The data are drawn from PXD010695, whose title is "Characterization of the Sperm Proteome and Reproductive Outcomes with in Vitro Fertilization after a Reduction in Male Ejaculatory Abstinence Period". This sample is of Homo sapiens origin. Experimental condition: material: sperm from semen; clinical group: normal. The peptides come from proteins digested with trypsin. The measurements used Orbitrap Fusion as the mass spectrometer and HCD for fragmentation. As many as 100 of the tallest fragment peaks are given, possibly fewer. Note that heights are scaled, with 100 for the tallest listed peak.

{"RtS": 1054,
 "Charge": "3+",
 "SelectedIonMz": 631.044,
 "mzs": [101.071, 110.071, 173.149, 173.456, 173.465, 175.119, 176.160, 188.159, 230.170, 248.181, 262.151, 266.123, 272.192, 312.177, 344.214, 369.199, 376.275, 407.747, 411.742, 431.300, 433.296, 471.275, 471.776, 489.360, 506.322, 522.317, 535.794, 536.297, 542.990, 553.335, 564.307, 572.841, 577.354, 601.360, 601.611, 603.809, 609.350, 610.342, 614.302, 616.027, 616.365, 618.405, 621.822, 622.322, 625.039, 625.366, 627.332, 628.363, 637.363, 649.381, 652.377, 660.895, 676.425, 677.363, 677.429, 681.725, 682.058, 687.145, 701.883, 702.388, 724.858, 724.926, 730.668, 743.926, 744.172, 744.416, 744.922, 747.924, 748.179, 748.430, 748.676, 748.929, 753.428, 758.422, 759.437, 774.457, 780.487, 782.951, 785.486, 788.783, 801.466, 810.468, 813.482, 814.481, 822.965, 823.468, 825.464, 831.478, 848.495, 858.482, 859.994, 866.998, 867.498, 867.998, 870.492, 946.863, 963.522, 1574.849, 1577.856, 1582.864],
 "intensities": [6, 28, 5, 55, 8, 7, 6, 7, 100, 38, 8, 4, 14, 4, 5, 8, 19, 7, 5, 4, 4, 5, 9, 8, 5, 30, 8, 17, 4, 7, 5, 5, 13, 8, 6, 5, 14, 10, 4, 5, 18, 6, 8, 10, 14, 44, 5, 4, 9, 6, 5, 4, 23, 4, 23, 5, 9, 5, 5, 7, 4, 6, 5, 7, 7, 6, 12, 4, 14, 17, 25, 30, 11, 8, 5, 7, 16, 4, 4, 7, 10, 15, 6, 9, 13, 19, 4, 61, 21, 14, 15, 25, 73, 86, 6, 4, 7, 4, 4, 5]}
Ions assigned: imm(Q) 101.07; intact tag 230.17; b1 344.21; y1 376.28; y2 489.36; b5^2 522.32; b3-18 553.34; b6^2 572.84; y3 618.41; parent-18^3 625.04; parent-17^3 625.37; b7-18^2 628.36; b7^2 637.36; y7-17^2 652.38; y7^2 660.90; b8^2 701.88; b8^2 iso1 702.39; y8^2 724.93; b9^2 758.42; y9^2 774.46; y5 848.50; y6 963.52
Candidate: (+229.16)-NVQK(+229.16)DTEELK(+229.16) [99%]
Mods: a TMT 6/10/11-plex tag on the N-terminus, a TMT 6/10/11-plex tag on K4 and a TMT 6/10/11-plex tag on K10; Chemical formula: C74[13C]12H146N17[15N]3O26; Calculated mass: 1890.1031 Da; Bonds covered: 9 of 9; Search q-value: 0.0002; Taxon: Homo sapiens; Measured neutral mass: 1890.110 Da; Stretches of unproven order: none